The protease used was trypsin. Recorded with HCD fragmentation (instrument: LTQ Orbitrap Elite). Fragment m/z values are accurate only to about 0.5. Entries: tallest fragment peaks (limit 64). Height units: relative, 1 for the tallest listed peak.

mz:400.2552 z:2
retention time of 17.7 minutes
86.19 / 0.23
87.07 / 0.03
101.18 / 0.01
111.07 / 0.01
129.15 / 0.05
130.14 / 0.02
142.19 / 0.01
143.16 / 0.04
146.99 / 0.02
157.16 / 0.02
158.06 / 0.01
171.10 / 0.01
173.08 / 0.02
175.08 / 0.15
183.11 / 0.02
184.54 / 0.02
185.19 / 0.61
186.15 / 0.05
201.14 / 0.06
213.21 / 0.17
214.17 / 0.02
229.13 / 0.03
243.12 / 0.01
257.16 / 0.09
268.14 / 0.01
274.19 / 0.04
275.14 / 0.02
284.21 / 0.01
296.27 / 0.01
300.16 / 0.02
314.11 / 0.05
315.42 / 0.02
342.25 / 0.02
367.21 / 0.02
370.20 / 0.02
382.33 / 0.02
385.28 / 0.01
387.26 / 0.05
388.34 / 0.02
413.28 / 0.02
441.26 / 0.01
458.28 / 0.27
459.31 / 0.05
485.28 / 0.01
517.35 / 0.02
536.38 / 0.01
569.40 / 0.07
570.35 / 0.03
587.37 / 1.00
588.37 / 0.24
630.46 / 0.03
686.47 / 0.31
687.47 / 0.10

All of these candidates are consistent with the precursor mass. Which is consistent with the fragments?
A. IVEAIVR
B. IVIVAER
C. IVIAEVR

Answer: A (IVEAIVR).

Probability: 95%
Fragment matches: y1 (175.08); a2 (185.19); b2 (213.21); y2-NH3 (257.16); y2 (274.19); a3 (314.11); y3-NH3 (370.20); y3 (387.26); y4 (458.28); y4 isotope (459.31); y5-H2O (569.40); y5 (587.37); y5 isotope (588.37); y6 (686.47); y6 isotope (687.47)